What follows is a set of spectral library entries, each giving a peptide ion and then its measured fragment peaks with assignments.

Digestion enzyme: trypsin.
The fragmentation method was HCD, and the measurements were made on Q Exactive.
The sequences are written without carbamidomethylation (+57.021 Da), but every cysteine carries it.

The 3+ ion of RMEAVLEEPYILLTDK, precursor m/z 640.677
<pre>
136.075	18% (Y immonium)
147.112	7% (y1)
175.118	7%
187.143	4% (internal LT-CO)
199.180	4% (internal IL-CO)
201.123	5%
207.112	14%
215.138	12% (internal LT)
227.175	5% (internal IL)
233.127	25% (internal PY-CO)
235.107	10%
235.142	6%
241.081	11% (internal EE-H2O)
242.148	7%
243.132	22% (internal LE)
245.112	13% (y2-NH3)
249.158	6%
259.091	13% (internal EE)
261.122	23% (internal PY)
262.141	8% (y2)
336.153	6%
363.185	19% (y3)
374.206	16% (internal PYI)
417.185	5% (b3)
447.228	4%
476.269	28% (y4)
481.779	56% (y8++)
485.233	5%
487.291	13% (internal PYIL)
488.227	21% (b4)
528.254	4%
532.269	11%
559.300	18% (a5)
576.275	5%
587.294	100% (b5)
589.356	37% (y5)
600.371	6% (internal PYILL)
631.352	6%
672.385	13% (a6)
673.376	4%
689.358	6%
700.377	75% (b6)
702.439	45% (y6)
718.369	8%
743.441	11%
789.414	4%
801.424	9% (a7)
816.448	4%
829.419	80% (b7)
830.410	25%
831.427	5%
856.517	6%
865.499	29% (y7)
927.563	5%
930.465	22% (a8)
944.562	5%
958.461	72% (b8)
961.454	7%
962.551	92% (y8)
1044.629	7%
1073.577	6% (y9-H2O)
1091.592	13% (y9)
1218.571	8% (b10)
1220.633	10% (y10)
</pre>
Reliability: 99%